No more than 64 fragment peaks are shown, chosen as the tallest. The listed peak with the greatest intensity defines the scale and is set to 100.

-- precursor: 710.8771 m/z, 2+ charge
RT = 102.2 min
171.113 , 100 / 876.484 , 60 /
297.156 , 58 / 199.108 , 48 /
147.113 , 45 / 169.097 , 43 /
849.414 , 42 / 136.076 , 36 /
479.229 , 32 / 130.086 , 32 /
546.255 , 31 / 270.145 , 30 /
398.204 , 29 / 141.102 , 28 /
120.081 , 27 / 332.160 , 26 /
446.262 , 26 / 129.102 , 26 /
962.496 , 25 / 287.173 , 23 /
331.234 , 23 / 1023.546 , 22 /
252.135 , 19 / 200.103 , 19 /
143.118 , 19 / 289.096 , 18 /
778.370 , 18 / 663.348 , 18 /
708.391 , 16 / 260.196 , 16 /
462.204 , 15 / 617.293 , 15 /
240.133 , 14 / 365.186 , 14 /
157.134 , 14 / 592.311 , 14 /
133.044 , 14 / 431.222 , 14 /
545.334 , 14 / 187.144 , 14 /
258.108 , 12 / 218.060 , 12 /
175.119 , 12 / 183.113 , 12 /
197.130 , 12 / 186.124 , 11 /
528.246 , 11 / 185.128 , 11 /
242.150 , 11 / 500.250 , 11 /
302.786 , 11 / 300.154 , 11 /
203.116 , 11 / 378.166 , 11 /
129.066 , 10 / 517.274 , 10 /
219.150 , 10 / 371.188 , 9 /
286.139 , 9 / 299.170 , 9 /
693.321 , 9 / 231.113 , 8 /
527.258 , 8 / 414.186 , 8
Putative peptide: TPAQFPAYVDALK
Assignment confidence: 99%
Modified residues: none | Mass error: -0.1 ppm | Cleavages seen: 10 of 12 | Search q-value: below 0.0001 | Taxon: Proteus mirabilis | Precursor neutral mass: 1419.740 Da | Order not fixed by the main ion series: T1-P2, P6-A7
Ions assigned: 171.113 -> a2 | 876.484 -> y8 | 297.156 -> int(PAQ) | 199.108 -> b2 | 147.113 -> y1 | 169.097 -> int(PA) | 136.076 -> imm. Y | 130.086 -> y1-NH3 | 546.255 -> int(PAYVD) | 270.145 -> b3 | 398.204 -> b4 | 141.102 -> int(PA-CO) | 120.081 -> imm. F | 332.160 -> int(PAY) | 446.262 -> y4 | 129.102 -> y1-H2O | 331.234 -> y3 | 1023.546 -> y9 | 252.135 -> b3-H2O | 200.103 -> int(AQ) | 708.391 -> y6 | 260.196 -> y2 | 617.293 -> int(PAYVDA) | 157.134 -> int(AL-CO) | 545.334 -> y5 | 528.246 -> b5-NH3 | 185.128 -> int(AL) | 242.150 -> a3 | 300.154 -> int(DAL) | 378.166 -> int(YVD) | 286.139 -> int(VDA) | 527.258 -> b5-H2O
Likely also present: LGAGC[+57.0215]LADAINSMK (2+), giving 299.170 -> b4 | 365.186 -> y3 | 479.229 -> y4 | 592.311 -> y5 | 663.348 -> y6 | 849.414 -> y8 | 962.496 -> y9

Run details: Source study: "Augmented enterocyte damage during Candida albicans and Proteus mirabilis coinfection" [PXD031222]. Organisms in this study: Candida albicans and Proteus mirabilis HI4320. Recorded for this sample: strain: HI4320; medium: KBM cell culture medium; treatment: none (unconditioned medium); time: 5 h. The sample was digested using trypsin. Spectrometer: Q Exactive HF.